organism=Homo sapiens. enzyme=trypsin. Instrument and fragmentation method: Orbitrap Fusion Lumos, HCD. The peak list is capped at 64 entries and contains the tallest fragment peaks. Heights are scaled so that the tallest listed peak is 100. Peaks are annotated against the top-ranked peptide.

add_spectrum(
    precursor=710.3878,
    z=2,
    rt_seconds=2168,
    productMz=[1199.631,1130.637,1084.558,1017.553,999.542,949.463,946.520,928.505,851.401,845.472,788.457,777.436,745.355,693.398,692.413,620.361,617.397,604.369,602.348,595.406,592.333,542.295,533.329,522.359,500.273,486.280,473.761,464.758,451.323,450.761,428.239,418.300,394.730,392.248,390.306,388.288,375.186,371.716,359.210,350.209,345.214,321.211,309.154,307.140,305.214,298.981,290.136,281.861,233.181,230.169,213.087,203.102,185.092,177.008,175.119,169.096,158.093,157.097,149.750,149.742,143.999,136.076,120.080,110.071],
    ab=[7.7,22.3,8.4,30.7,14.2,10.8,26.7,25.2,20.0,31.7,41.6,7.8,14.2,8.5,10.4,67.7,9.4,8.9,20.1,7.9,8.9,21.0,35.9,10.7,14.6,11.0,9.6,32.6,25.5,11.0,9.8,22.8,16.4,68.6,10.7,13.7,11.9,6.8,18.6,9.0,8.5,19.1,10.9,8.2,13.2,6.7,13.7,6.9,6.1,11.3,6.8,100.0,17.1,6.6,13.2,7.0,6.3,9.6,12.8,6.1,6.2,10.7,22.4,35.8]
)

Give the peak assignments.
- int. PA, 169.096
- y2-18, 185.092
- y2, 203.102
- y3, 290.136
- cleaved tag, 305.214
- a1, 390.306
- b1, 418.300
- b2, 533.329
- b3-18, 602.348
- b3, 620.361
- b5, 788.457
- b6, 845.472
- b7-18, 928.505
- b7, 946.520
- b8-18, 999.542
- b8, 1017.553
- b9, 1130.637

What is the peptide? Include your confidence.
1) (tmtpro)-LDSPAGTALSPS (confidence 0.99)

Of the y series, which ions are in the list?
y2 and y3.